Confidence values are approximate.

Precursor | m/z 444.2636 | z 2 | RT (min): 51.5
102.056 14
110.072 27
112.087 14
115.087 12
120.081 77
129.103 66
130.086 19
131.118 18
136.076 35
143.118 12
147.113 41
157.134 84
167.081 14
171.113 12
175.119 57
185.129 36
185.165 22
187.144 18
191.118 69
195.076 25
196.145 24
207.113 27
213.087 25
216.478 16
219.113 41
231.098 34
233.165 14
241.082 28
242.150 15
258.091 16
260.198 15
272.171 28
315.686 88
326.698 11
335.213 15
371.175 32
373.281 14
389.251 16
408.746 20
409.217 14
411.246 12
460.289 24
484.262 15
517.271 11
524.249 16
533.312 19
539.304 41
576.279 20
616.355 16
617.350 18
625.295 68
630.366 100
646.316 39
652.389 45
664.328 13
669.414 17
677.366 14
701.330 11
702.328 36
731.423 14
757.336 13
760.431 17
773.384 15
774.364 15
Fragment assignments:
175.119: y1
272.171: y2
669.414: y5
335.213: y5++
408.746: y6++
219.113: b2
616.355: b5
411.246: y3-NH3
539.304: y4-NH3
652.389: y5-NH3
326.698: y5-NH3++
191.118: a2
112.087: R-NH3 immonium
120.081: F immonium
Possible identities: {"AFLQRPR": "90%"}
Modifications: none
Molecular formula: C40H66N14O9
Monoisotopic mass: 886.5137 Da
Error: -1.2 ppm
Share of listed intensity explained: 26%
Backbone bonds with an ion: 4 of 6
Protein: Trifunctional purine biosynthetic protein adenosine-3 (Gart, Q64737)
Neutral mass: 886.513 Da
Cleavage: one end was not made by the enzyme

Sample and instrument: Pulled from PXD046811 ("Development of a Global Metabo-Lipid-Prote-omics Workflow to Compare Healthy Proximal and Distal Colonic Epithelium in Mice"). organism=Mus musculus. The sample: genotype: wild type; health: healthy. Digest: trypsin. Run on Q Exactive HF-X, fragmented with HCD.